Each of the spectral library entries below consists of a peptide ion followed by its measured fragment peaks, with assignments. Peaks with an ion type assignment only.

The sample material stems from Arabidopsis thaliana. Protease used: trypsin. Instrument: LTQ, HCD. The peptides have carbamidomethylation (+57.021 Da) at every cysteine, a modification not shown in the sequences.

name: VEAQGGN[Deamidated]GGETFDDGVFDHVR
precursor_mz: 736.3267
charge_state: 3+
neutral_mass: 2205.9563
x: [101.071, 102.055, 110.071, 120.081, 175.118, 200.102, 201.123, 229.117, 230.075, 274.186, 300.153, 337.173, 411.245, 526.272, 654.305, 673.338, 775.843, 829.426, 833.357, 861.862, 862.366, 890.379, 890.882, 944.454, 945.903, 989.922, 1059.484, 1206.550, 1307.586]
y: [21, 9, 23, 35, 29, 29, 68, 100, 8, 14, 21, 8, 32, 21, 12, 39, 18, 28, 14, 9, 12, 32, 40, 21, 8, 9, 24, 13, 10]
ion: ["imm Q", "imm E", "imm H", "imm F", "y1", "AQ internal", "a2", "b2", "GGN[Deamidated] internal", "y2", "b3", "y5^2", "y3", "y4", "y11^2", "y5", "y14^2", "y7", "y15^2", "y16^2", "y16^2 13C", "y17^2", "y17^2 13C", "y8", "y18-NH3^2", "y19^2", "y9", "y10", "y11"]
Confidence in the match: 0.99

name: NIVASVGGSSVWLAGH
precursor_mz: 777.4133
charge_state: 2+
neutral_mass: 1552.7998
x: [110.071, 156.076, 159.091, 200.139, 213.097, 228.134, 284.133, 327.202, 397.217, 398.240, 467.262, 583.302, 970.469, 1156.581, 1227.615]
y: [15, 14, 22, 100, 10, 88, 16, 42, 13, 11, 10, 15, 24, 10, 10]
ion: ["imm H", "y1", "imm W", "a2", "y2", "b2", "y3", "b3", "y4", "b4", "b5-H2O", "y5", "y10", "y12", "y13"]
Confidence in the match: 0.90

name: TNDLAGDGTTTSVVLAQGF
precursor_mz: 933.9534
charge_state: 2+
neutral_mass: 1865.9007
x: [101.071, 120.081, 166.086, 216.097, 223.107, 257.123, 313.186, 331.122, 333.155, 334.136, 351.165, 370.208, 405.174, 412.256, 416.212, 422.202, 444.205, 515.244, 535.287, 1116.477, 1180.617, 1215.547]
y: [34, 45, 73, 26, 19, 24, 39, 85, 100, 36, 69, 14, 26, 13, 16, 37, 29, 35, 22, 19, 27, 15]
ion: ["imm Q", "imm F", "y1", "b2", "y2", "AQG internal", "LAQ internal", "b3", "y3-H2O", "y3-NH3", "y3", "LAQG internal", "y4-NH3", "VLAQ internal", "a4", "y4", "b4", "b5", "y5", "b12-H2O", "y12", "b13-H2O"]
Confidence in the match: 0.99